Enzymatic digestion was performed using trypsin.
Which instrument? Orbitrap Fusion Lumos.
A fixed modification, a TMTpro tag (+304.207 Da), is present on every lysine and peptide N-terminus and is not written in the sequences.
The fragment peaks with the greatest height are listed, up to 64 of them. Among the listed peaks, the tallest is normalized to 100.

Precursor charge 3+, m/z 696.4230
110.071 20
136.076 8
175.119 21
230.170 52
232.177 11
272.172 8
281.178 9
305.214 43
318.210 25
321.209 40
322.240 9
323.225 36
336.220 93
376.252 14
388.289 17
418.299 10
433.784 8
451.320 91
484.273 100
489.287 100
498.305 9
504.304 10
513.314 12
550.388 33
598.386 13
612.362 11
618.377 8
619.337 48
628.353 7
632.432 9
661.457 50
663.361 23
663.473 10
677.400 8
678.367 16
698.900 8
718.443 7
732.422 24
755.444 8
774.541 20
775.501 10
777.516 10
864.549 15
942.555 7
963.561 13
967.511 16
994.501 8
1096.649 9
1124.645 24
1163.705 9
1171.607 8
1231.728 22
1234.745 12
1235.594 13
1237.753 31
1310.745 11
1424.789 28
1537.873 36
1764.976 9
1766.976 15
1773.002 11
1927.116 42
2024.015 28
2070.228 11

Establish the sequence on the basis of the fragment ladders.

A precursor at m/z 696.4230 with charge 3+ means a neutral mass of 2086.247 Da.

y ions: C-terminus first, starting mass water plus a proton (19.018):
y1 451.320: +432.302 = K(+304.21)
y2 550.388: +99.068 = V
y3 663.473: +113.085 = L/I
y4 777.516: +114.043 = N
y5 864.549: +87.033 = S
Step from the final y ion to the whole peptide (MH+): 1222.71 = a gap, left open

b ladder from the N-terminus, baseline proton = 1.007:
b ion 1124.645: +1123.638 = a gap, left open
b ion 1310.745: +186.100 = perhaps S + V (order unknown)
b ion 1424.789: +114.044 = N
b ion 1537.873: +113.084 = L/I
Between the last b ion and the whole peptide (MH+ - H2O): 531.37 = perhaps K(+304.21) + V (order unknown)

Joining the ladders at b 1124.645 and y 864.549: 99.07 = V

These singly charged ions give only part of the sequence: {1123.638}VSNLVK. I and L are not distinguished.

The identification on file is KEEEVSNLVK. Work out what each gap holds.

The gap of 1123.638 is (tmtpro)-K(tmtpro)EEE, calculated 1123.637.
The whole peptide comes to 2086.246 Da, against 2086.247 measured.

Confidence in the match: confident
Annotated peaks: 451.320 = y1+, 305.214 = tag ion, 1537.873 = b8+, 550.388 = y2+, 1424.789 = b7+, 1124.645 = b4+, 864.549 = y5+, 612.362 = b5++, 1310.745 = b6+, 663.473 = y3+, 777.516 = y4+, 1096.649 = a4+, 498.305 = b3++, 433.784 = b2++